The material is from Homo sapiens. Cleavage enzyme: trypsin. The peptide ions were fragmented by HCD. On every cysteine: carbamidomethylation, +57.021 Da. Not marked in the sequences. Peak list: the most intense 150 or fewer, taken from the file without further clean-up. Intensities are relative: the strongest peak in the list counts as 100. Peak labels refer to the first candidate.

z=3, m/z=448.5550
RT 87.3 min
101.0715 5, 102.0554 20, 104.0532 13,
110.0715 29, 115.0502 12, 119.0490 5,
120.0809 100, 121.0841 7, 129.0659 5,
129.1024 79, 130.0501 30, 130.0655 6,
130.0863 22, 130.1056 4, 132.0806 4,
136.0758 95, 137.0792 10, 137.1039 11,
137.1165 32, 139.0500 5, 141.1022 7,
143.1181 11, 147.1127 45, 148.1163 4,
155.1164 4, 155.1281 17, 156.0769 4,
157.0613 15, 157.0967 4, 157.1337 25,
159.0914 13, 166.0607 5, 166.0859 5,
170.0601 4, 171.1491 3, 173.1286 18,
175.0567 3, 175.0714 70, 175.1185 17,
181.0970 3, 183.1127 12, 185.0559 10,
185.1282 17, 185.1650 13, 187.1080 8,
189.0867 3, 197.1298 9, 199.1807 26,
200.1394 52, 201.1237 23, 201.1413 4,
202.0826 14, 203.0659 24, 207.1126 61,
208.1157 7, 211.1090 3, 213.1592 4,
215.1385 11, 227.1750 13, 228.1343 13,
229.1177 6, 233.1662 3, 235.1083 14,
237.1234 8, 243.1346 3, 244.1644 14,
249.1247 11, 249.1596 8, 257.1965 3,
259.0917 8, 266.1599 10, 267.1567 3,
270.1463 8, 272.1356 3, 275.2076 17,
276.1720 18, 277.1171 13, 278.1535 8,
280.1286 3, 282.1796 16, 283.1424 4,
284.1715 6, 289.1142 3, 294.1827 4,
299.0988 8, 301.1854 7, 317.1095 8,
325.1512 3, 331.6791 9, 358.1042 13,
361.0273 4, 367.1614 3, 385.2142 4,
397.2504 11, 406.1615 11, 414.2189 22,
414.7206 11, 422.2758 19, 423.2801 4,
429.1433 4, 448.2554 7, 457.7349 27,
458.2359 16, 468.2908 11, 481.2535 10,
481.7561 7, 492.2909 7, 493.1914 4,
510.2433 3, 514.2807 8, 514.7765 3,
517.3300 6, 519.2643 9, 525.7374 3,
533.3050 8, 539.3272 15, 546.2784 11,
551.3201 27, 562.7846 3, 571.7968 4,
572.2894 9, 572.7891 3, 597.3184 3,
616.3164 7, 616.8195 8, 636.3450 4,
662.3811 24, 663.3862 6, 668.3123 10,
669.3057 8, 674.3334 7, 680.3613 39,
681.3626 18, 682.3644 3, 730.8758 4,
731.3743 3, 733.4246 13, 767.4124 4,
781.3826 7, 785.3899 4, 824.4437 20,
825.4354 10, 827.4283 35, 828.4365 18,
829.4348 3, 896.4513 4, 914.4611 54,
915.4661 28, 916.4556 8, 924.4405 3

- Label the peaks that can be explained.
  147.11 is y1 +K, 275.21 is y2 +K, 422.28 is y3 +F, 551.32 is y4 +E, 680.36 is y5 +E, 827.43 is y6 +F, 414.22 is y6^2, 914.46 is y7 +S, 457.73 is y7^2, 514.28 is y8^2 +L, 203.07 is b2 +DS, 317.11 is b3 +N, 129.10 is y1-H2O, 130.09 is y1-NH3, 257.20 is y2-H2O, 533.31 is y4-H2O, 267.16 is y4-H2O^2, 331.68 is y5-H2O^2, 896.45 is y7-H2O, 562.78 is y9-NH3^2, 185.06 is b2-H2O, 299.10 is b3-H2O, 175.07 is a2, 289.11 is a3, 406.16 is int(FEE), 493.19 is int(SFEE), 102.06 is imm(E), 120.08 is imm(F), 121.08 is imm(F) iso1, 148.12 is y1 iso1, 414.72 is y6^2 iso1, 423.28 is y3 iso1, 458.24 is y7^2 iso1, 681.36 is y5 iso1, 682.36 is y5 iso2, 828.44 is y6 iso1, 829.43 is y6 iso2, 915.47 is y7 iso1

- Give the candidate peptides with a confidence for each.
  DSNLSFEEFKK - confident

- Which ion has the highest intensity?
  m/z 120.0809 = imm(F); the immonium ion of phenylalanine.

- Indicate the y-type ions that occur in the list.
  y1, y2, y3, y4, y5, y6, y7 and y8.

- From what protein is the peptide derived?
  Prorelaxin H1 (RLN1, P04808), residues 121 to 131.